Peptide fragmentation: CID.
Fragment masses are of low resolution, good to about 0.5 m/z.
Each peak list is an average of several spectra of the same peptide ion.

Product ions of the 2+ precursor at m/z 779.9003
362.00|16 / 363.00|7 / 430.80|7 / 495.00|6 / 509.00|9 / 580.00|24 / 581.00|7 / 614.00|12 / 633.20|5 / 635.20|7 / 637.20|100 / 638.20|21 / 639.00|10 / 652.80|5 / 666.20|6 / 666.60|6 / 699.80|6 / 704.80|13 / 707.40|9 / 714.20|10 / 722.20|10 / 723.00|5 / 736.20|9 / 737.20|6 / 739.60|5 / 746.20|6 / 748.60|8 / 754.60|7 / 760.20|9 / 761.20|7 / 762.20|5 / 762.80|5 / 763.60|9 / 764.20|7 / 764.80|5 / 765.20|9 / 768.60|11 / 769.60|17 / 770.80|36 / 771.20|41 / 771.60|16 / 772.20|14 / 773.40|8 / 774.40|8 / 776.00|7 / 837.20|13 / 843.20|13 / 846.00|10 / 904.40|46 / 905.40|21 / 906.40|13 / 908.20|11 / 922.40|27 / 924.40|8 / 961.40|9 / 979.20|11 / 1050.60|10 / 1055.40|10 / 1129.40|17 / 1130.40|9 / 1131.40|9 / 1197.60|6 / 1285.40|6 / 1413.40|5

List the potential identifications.
VIQYFATVGAM[+15.9949]SGAK - secure, 99%

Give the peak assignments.
362.00 y4
509.00 y5
580.00 y6
637.20 y7
736.20 y8
837.20 y9
908.20 y10
1055.40 y11
722.20 b6
922.40 b8
979.20 b9
1050.60 b10
1197.60 b11
633.20 b5-18
904.40 b8-18
961.40 b9-18
771.20 parent-18^2
581.00 y6 13C
638.20 y7 13C
905.40 b8-18 13C

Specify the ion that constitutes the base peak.
m/z 637.20 is y7: the last 7 residues (GAMSGAK), charge 1+.

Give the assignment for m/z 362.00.
Assignment for m/z 362.00: y4, i.e. the last 4 residues (SGAK), charge 1+.

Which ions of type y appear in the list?
y4, y5, y6, y7, y8, y9, y10 and y11.